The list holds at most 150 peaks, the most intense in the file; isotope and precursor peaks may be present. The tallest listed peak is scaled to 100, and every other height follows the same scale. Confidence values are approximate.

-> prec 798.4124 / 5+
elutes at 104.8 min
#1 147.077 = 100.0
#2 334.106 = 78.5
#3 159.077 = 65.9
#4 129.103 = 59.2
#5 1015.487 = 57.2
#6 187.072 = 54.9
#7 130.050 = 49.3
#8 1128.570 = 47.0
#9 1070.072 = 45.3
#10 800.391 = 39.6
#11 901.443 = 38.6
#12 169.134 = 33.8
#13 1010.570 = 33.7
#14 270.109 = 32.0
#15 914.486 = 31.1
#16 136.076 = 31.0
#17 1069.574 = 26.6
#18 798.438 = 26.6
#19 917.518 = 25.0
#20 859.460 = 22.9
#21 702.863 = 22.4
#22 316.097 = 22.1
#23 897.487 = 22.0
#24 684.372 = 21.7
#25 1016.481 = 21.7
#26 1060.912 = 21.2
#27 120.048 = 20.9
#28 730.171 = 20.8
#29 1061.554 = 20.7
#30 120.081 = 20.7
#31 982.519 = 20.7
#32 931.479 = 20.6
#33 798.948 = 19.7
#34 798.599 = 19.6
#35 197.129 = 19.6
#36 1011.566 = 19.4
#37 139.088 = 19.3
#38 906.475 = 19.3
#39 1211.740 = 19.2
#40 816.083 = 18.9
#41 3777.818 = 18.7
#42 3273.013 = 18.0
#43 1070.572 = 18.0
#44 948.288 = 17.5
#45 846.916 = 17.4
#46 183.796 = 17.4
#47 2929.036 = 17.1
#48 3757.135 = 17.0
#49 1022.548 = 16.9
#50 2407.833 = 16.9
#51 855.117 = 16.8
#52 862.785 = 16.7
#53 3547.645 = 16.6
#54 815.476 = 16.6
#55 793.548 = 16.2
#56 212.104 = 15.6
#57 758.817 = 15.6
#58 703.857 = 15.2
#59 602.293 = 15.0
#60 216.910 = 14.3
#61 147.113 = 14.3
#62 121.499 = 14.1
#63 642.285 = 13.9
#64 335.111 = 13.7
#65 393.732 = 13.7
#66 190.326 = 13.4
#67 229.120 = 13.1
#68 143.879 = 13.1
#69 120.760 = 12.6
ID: DAM(ox)PVTFKEITPNYNLPEKWKEVILNTGGTHSTLQ (low)
Identified fragments: 120.081: immonium F, 130.050: y(1)-NH3, 136.076: immonium Y, 147.077: y(1), 159.077: a(2), 187.072: b(2), 270.109: b(3)-CH4SO, 316.097: b(3)-H2O, 334.106: b(3), 335.111: b(3) iso1, 602.293: internal PNYNL, 800.391: y(8), 901.443: y(9), 1015.487: y(10), 1069.574: y(19) 2+, 1070.072: y(19) 2+ iso1, 1070.572: y(19) 2+ iso2, 1128.570: y(11)

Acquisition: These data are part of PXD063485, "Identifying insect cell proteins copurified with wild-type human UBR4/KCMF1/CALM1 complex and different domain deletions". Biological source: Trichoplusia ni. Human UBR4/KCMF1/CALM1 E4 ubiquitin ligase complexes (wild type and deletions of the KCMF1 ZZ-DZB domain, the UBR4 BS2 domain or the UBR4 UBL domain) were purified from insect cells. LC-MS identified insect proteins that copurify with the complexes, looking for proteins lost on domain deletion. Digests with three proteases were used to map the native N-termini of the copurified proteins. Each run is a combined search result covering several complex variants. Recorded for this sample: strain: High Five cells; material: purified recombinant human UBR4/KCMF1/CALM1 complex with copurified insect proteins; extract: HisTrap affinity and size-exclusion purification. The protease here was Asp-N. MS/MS on Orbitrap Exploris 480, fragmentation by HCD.